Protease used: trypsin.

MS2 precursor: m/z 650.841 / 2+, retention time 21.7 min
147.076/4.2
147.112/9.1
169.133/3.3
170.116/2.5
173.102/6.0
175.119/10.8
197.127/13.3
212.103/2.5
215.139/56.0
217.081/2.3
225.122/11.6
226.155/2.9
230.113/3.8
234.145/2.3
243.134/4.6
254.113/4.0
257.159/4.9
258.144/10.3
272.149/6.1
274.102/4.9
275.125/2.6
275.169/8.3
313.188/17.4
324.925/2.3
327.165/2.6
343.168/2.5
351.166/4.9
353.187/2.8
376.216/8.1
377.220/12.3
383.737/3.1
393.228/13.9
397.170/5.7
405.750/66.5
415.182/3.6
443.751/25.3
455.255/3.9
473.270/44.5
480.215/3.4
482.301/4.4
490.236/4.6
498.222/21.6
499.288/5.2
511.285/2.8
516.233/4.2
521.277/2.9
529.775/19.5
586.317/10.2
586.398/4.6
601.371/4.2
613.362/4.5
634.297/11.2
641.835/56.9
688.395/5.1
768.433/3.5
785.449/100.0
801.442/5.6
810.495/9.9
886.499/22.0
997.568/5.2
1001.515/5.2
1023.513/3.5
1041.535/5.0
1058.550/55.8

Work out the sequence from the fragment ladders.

The precursor, m/z 650.841 with charge state 2+, has neutral mass 1299.667 Da.

y ions read from the C-terminal end; the starting point is water plus a proton (19.018):
y1 147.112: +128.094 = K
y2 275.169: +128.057 = Q
y3 376.216: +101.047 = T
y4 473.270: +97.054 = P
y5 601.371: +128.101 = K
y6 688.395: +87.024 = S
y7 785.449: +97.054 = P
y8 886.499: +101.050 = T
y9 1001.515: +115.016 = D
y10 1058.550: +57.035 = G
MH+ - last y ion: 242.12 = a gap that fits E + L/I, or K + N (order open)

From a start of one proton (1.007), the b ions read from the N-terminal end:
b2 243.134: +242.127 = a gap that fits E + L/I, or K + N (order open)
b4 415.182: +172.048 = a gap that fits D + G (order open)
b5 516.233: +101.051 = T

So far the sequence reads <gap 242.127>GDTPSKPTQK, with masses in place of the unread parts.

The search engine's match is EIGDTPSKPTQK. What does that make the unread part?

242.127: EI, 242.127 by calculation
Whole peptide: calculated 1299.667 Da, measured 1299.667.

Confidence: 99%
Identified fragments:
  785.449 y7+
  641.835 precursor-H2O++
  215.139 a2+
  1058.550 y10+
  473.270 y4+
  443.751 y8++
  886.499 y8+
  498.222 b5-H2O+
  529.775 y10++
  313.188 internal PSK
  393.228 y7++
  225.122 b2-H2O+
  258.144 y2-NH3+
  586.317 y11++
  147.112 y1+
  275.169 y2+
  376.216 y3+
  397.170 b4-H2O+
  1001.515 y9+
  688.395 y6+
  274.102 internal GDT
  257.159 y2-H2O+
  243.134 b2+
  601.371 y5+
  516.233 b5+
  455.255 y4-H2O+
  230.113 internal TQ
  415.182 b4+
  768.433 y7-NH3+
  226.155 internal KP
  511.285 internal PSKPT
  327.165 internal PTQ
  212.103 internal TQ-H2O
  217.081 internal DT